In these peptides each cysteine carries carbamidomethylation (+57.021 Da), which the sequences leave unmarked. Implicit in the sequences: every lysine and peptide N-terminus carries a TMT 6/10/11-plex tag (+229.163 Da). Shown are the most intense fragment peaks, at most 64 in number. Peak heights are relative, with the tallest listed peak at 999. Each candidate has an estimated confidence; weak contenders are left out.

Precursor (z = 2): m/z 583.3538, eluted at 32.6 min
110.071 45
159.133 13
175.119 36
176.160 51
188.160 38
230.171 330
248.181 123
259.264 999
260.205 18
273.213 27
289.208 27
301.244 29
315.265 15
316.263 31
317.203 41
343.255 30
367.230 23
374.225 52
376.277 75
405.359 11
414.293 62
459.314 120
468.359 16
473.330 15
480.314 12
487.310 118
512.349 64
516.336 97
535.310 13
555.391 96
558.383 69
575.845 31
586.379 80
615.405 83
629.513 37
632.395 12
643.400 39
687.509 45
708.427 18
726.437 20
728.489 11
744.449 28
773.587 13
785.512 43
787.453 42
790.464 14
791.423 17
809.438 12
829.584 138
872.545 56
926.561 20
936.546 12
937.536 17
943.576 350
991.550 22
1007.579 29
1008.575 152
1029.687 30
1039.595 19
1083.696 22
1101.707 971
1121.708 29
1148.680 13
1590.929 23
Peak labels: 376.277 y(1) +K; 317.203 b(1) +S; 374.225 b(2) +G; 487.310 b(3) +I; 586.379 b(4) +V; 643.400 b(5) +G; 516.336 y(3)-CH4SO; 728.489 y(5)-CH4SO; 785.512 y(6)-CH4SO; 726.437 b(6)-CH4SO; 289.208 a(1); 459.314 a(3); 558.383 a(4); 615.405 a(5); 230.171 tag ion
Top candidate: SGIVGM(+15.99)K
How sure: 90%
Lower-ranked matches: none in contention
Modified residues: oxidation on M6 | Elemental formula: C45[13C]8H94N10[15N]2O14S | Theoretical neutral mass: 1164.6942 Da | Precursor error: -1.0 ppm | Explained intensity: 23% | Cleavages seen: 6 of 6 | From protein: Probable cytosol aminopeptidase (pepA, O32106) | Location: 276-282 | Precursor neutral mass: 1164.693 Da | Residues the ladder does not order: none

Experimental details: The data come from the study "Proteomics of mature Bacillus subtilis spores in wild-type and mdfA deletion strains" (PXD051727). Sample origin: Bacillus subtilis PY79. Recorded for this sample: strain: PY79; material: mature spores; extract: high pH reversed-phase peptide fraction; fraction: 6. Digestion: trypsin. Tandem mass spectra were obtained on Orbitrap Fusion.